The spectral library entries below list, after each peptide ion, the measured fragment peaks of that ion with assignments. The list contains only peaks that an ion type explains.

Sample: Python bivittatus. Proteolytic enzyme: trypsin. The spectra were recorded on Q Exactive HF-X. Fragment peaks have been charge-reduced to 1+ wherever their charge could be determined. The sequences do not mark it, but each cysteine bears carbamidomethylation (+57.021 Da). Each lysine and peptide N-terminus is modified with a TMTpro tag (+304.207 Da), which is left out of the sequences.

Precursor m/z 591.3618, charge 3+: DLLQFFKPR
```
(1772.069,100) <p>
(1352.837,18) <y8>
(533.325,12) <b2>
(998.610,12) <y5>
(420.241,12) <b1>
(1126.669,11) <y6>
(120.081,11) <immonium F>
(272.172,10) <y2>
(774.468,10) <b4>
(646.409,10) <b3>
(1239.753,9) <y7>
(851.543,8) <y4>
(305.214,7) <cleaved tag>
(255.145,6) <y2-NH3>
(175.119,6) <y1>
(1500.906,5) <b7>
(921.536,4) <b5>
(704.473,3) <y3>
(1068.603,3) <b6>
(727.445,2) <int. FFK>
(1109.642,2) <y6-NH3>
(687.446,2) <y3-NH3>
(981.580,1) <y5-NH3>
(618.414,1) <a3>
(834.516,1) <y4-NH3>
(563.838,1) <y6 2+>
(112.087,1) <immonium R-NH3>
```
Confidence in the match: high

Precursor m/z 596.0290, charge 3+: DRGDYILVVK
```
(1137.622,100) <b7>
(748.391,91) <b4>
(1786.072,80) <p>
(451.320,79) <y1>
(550.389,69) <y2>
(1236.691,69) <b8>
(1024.538,50) <b6>
(1109.628,38) <a7>
(996.543,35) <a6>
(911.454,33) <b5>
(1208.697,32) <a8>
(649.457,25) <y3>
(1335.760,24) <b9>
(136.076,20) <immonium Y>
(894.428,17) <b5-NH3>
(762.542,16) <y4>
(731.365,16) <b4-NH3>
(305.214,15) <cleaved tag>
(1307.766,13) <a9>
(1007.511,11) <b6-NH3>
(1038.688,7) <y6>
(1366.838,7) <y9>
(1120.596,6) <b7-NH3>
(420.241,5) <b1>
(185.165,5) <int. LV-CO>
(288.674,4) <b2 2+>
(213.160,3) <int. LV>
```
Confidence in the match: high

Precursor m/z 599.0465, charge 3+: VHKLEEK
```
(1391.847,100) <y6>
(404.283,99) <b1>
(305.214,77) <cleaved tag>
(451.320,73) <y1>
(822.488,69) <y4>
(110.072,52) <immonium H>
(973.643,45) <b3>
(709.405,45) <y3>
(376.288,41) <a1>
(580.362,37) <y2>
(541.342,37) <b2>
(1344.811,32) <b6>
(1215.767,32) <b5>
(1254.788,25) <y5>
(543.865,13) <b4 2+>
(513.347,11) <a2>
(691.393,8) <y3-H2O>
(562.350,6) <y2-H2O>
```
Confidence in the match: high

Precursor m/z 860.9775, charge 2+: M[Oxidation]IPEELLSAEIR
```
(1720.949,100) <p>
(1156.621,93) <y10>
(288.203,53) <y2>
(175.119,33) <y1>
(452.250,31) <b1>
(501.336,30) <b2-CH4SO>
(565.334,24) <b2>
(1269.705,23) <y11>
(305.214,22) <cleaved tag>
(801.486,16) <y7>
(930.528,14) <y8>
(920.473,14) <b5>
(856.473,11) <b5-CH4SO>
(537.340,9) <a2>
(1033.557,9) <b6>
(1369.753,9) <b10-CH4SO>
(271.175,7) <y2-NH3>
(969.559,7) <b6-CH4SO>
(356.145,7) <int. PEE>
(158.092,5) <y1-NH3>
(727.433,5) <b4-CH4SO>
(1082.647,5) <b7-CH4SO>
(469.230,5) <int. IPEE>
(575.316,5) <y5>
(1059.571,4) <y9>
(1433.751,4) <b10>
(688.398,4) <y6>
(1146.637,4) <b7>
```
Confidence in the match: high

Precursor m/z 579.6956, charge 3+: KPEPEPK
```
(548.373,100) <y2>
(737.516,58) <b1>
(774.468,56) <y4>
(1000.564,50) <y6>
(1737.071,46) <p>
(963.612,26) <b3>
(305.215,23) <cleaved tag>
(709.522,22) <a1>
(1189.708,22) <b5>
(935.618,9) <a3>
(451.320,7) <y1>
(1161.715,6) <a5>
(885.503,4) <y5-H2O>
(659.404,4) <y3-H2O>
(677.416,3) <y3>
(530.363,2) <y2-H2O>
(983.558,2) <y6-H2O iso1>
(982.553,2) <y6-H2O>
(453.198,1) <int. PEPE>
(550.251,1) <int. PEPEP>
(756.460,1) <y4-H2O>
(417.788,1) <b2 2+>
```
Confidence in the match: high

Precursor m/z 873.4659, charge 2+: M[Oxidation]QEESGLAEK
```
(1745.920,100) <p>
(451.320,24) <y1>
(651.399,18) <y3>
(908.537,15) <y6>
(580.362,13) <y2>
(1031.532,12) <b7-CH4SO>
(1231.611,11) <b9-CH4SO>
(305.214,11) <cleaved tag>
(821.505,11) <y5>
(774.395,11) <b4-CH4SO>
(1102.571,10) <b8-CH4SO>
(1037.579,8) <y7>
(645.352,7) <b3-CH4SO>
(1095.531,7) <b7>
(452.249,7) <b1>
(918.449,6) <b6-CH4SO>
(838.394,6) <b4>
(1294.683,5) <y9>
(861.426,5) <b5-CH4SO>
(764.484,4) <y4>
(982.446,4) <b6>
(925.424,4) <b5>
(709.351,3) <b3>
(1166.560,3) <b8>
(1277.661,3) <y9-NH3>
(516.310,3) <b2-CH4SO>
(580.309,3) <b2>
(1166.625,2) <y8>
(1067.535,2) <a7>
```
Confidence in the match: high